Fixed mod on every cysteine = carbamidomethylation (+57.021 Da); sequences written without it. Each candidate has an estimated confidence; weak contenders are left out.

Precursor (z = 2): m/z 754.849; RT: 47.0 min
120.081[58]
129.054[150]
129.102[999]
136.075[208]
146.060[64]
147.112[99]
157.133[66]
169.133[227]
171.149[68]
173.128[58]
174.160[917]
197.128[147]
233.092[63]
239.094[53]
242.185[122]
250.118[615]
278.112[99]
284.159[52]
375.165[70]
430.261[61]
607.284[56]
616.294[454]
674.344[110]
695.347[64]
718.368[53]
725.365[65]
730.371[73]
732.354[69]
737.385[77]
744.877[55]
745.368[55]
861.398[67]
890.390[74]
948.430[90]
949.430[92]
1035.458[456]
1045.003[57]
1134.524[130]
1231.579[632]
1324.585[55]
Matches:
1) NYPVSSESFSYTK, probability 0.99
Mods: none; Elemental formula: C68H97N15O24; Theoretical neutral mass: 1507.6831 Da; Intensity explained: 66%; Cleavages seen: 7 of 12; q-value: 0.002
Fragment matches: y1-18 at 129.102 | y11 at 1231.579 | a2 at 250.118 | y9 at 1035.458 | y11(2+) at 616.294 | internal-PV-28 at 169.133 | imm. Y at 136.075 | internal-PV at 197.128 | y10 at 1134.524 | b2 at 278.112 | y1 at 147.112 | y8+i at 949.430 | y8 at 948.430 | b3 at 375.165 | y6 at 732.354 | y7 at 861.398 | imm. F at 120.081 | y11-18(2+) at 607.284 | internal-PVS at 284.159

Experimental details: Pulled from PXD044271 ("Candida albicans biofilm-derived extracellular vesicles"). The biological source of the sample is Candida albicans. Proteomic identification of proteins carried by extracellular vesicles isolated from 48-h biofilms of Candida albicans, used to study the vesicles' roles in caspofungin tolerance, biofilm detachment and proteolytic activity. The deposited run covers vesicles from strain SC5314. Sample conditions: strain: SC5314; material: biofilm-derived extracellular vesicles; medium: RPMI 1640 with HEPES; time: 48 h biofilm growth. Enzymatic digestion was performed using trypsin. Instrument: Q Exactive HF.